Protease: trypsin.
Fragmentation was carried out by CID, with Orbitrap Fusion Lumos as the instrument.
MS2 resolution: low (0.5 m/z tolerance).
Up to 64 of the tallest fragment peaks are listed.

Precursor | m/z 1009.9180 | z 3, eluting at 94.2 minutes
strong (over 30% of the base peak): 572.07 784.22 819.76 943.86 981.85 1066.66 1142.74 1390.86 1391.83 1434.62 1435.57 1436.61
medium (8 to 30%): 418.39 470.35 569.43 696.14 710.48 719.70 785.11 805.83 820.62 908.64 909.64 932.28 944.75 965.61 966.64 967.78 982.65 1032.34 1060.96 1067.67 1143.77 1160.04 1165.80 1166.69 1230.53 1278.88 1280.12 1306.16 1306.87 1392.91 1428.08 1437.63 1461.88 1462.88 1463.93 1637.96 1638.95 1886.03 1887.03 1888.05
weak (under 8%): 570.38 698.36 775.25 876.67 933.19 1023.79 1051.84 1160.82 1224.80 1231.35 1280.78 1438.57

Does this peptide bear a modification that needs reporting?
Yes. Reportable: a TMTpro tag on the N-terminus and a TMTpro tag on K4.

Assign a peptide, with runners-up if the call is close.
[TMTpro]-IYEK[TMTpro]PPTEAPQVTGPIEVPVVR [99%]

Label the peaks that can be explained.
b9++ = 819.76; b8++ = 784.22; y13 isotope = 1391.83; y13 = 1390.86; b12++ = 981.85; y10 = 1066.66; y18++ = 943.86; b4 = 1142.74; b4++ = 572.07; b11++ = 932.28; y9 = 965.61; y21++ = 1306.16; y10 isotope = 1067.67; y8 = 908.64; b4 isotope = 1143.77; y9 isotope = 966.64; b17++ = 1230.53; b18++ = 1280.12; y5 = 569.43; y11 or b16++ = 1165.80; y19++ = 1160.04; b3 = 710.48; y14 = 1461.88; y8 isotope = 909.64; y18 isotope = 1887.03; b1 = 418.39; b14++ = 1060.96; y4 = 470.35; b7++ = 719.70; b9 isotope = 1638.95; b13++ = 1032.34; y18 = 1886.03; b9 = 1637.96; y13++ = 696.14; y5 isotope = 570.38; b14-H2O++ = 1051.84; y6 = 698.36

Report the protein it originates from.
Cysteine-rich protein 2 (Crip2, P36201), residues 76 to 97; the same sequence is also encoded elsewhere (other genes: 1).

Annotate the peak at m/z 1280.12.
For m/z 1280.12, the assignment is b18++: the first 18 residues (IYEKPPTEAPQVTGPIEV), charge 2+.